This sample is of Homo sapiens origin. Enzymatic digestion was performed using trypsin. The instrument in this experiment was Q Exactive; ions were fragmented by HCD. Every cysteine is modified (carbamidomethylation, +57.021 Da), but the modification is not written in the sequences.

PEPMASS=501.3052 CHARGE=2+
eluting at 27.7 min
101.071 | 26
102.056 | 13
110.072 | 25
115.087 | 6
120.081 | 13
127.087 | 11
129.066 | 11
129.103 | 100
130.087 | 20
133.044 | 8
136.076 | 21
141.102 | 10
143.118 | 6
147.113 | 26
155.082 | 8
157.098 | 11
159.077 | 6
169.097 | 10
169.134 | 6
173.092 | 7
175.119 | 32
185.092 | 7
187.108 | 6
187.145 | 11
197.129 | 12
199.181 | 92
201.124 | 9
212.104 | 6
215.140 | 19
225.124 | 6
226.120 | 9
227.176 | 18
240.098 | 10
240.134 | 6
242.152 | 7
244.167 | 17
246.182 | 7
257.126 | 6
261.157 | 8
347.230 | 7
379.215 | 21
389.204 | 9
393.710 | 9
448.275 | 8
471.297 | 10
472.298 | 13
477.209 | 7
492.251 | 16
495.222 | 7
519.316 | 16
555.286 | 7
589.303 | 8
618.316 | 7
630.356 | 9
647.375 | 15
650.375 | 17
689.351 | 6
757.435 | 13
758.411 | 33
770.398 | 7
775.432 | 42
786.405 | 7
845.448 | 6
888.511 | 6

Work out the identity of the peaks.
147.11 is y(1); 246.18 is y(2); 347.23 is y(3); 448.28 is y(4); 519.32 is y(5); 647.38 is y(6); 775.43 is y(7); 888.51 is y(8); 227.18 is b(2); 129.10 is y(1)-H2O; 130.09 is y(1)-NH3; 758.41 is y(7)-NH3; 379.22 is y(7)-H2O^2+; 199.18 is a(2); 101.07 is Imm-Q

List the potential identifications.
LIQQATTVK (prob. 99%)

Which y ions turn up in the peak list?
y1, y2, y3, y4, y5, y6, y7 and y8.

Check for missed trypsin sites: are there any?
No, none.

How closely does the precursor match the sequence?
Calculation gives m/z 501.3031, hence an error of +4.1 ppm.